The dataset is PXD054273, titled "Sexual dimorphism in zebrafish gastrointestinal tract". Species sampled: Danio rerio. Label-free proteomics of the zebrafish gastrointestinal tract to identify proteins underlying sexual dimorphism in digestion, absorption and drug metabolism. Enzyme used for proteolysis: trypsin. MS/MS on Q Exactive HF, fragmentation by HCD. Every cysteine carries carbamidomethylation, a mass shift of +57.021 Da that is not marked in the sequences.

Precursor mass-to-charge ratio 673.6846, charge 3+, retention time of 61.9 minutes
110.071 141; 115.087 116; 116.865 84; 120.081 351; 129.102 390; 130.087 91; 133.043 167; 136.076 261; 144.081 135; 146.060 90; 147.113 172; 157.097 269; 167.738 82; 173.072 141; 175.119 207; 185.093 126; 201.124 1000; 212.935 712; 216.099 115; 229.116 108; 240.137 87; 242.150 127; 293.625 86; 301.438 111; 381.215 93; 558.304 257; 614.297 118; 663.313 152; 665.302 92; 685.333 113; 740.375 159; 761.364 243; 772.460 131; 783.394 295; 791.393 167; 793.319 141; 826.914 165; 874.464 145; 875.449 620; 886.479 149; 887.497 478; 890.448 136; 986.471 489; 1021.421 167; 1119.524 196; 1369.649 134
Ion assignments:
mz,ion
175.119,y1 +R
663.313,y5
791.393,y6 +Q
890.448,y7 +V
1119.524,y9 +ND
1369.649,y11 +HL
685.333,y11(2+)
783.394,y13(2+) +PV
826.914,y14(2+) +S
875.449,y15(2+) +P
157.097,b2 +GV
129.102,a2
381.215,int PSPV
110.071,H immonium
133.043,C(cam) immonium
Assignment: GVIPSPVHLNDVQQCLSR [99%]
Formula: C86H143N27O27S
Calculated monoisotopic mass: 2018.0367 Da
Explained intensity: 33%
Bonds covered: 10 of 17
From protein: Uncharacterized protein isoform X1 (LOC100330485, A0A8M9PY66)
Organism: Danio rerio
Neutral mass: 2018.032 Da
Residues the ladder does not order: G1-V2, P6-V7, H8-L9, N10-D11, Q14-S17